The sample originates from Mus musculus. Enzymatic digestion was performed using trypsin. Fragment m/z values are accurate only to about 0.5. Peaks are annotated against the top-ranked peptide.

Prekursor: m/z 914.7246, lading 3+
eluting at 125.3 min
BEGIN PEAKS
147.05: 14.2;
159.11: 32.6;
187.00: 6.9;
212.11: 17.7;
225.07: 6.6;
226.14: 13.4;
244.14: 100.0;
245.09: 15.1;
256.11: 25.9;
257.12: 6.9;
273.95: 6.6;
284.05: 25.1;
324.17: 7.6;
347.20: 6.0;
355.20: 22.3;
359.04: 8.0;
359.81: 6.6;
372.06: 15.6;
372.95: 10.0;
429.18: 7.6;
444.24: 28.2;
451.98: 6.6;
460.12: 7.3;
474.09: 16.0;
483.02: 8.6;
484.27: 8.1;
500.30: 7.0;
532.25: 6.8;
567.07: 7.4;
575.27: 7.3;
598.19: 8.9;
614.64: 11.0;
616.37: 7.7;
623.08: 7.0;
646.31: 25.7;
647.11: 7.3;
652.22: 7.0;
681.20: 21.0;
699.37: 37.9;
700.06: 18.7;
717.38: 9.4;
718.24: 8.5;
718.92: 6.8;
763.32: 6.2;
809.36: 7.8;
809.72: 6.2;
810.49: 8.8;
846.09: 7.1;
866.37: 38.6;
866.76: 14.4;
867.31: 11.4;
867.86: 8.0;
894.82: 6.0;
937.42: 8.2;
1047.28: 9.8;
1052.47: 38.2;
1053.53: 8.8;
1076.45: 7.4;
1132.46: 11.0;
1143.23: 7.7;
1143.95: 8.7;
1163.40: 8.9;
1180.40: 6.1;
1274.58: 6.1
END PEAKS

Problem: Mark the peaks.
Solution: y1 +K = 147.05 | y2 +P = 244.14 | y3++ +E = 187.00 | y5 +C[+57.0215]L = 646.31 | y6 +Y = 809.36 | y7 +G = 866.37 | y8 +W = 1052.47 | y9 +Q = 1180.40 | b2 +PW = 284.05 | b3 +C[+57.0215] = 444.24 | b5 +AT = 616.37 | b6 +T = 717.38 | b14++ = 846.09 | y2-H2O = 226.14 | y3-H2O = 355.20 | y9-NH3 = 1163.40 | b5-H2O = 598.19 | b6-H2O = 699.37 | a2 = 256.11 | imm W = 159.11 | y8 isotope = 1053.53

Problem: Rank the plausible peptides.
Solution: PWC[+57.0215]ATTPNFDEDQQWGYC[+57.0215]LEPK - 99%

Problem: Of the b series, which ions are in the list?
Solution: b2, b3, b5, b6 and b14.

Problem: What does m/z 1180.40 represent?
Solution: The annotation at m/z 1180.40 is y9, which stands for the last 9 residues (QWGYCLEPK), charge 1+.

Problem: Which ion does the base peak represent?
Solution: It is y2 at m/z 244.14: the last 2 residues (PK), charge 1+.

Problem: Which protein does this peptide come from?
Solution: Coagulation factor XII (F12, Q80YC5), residues 71 to 92.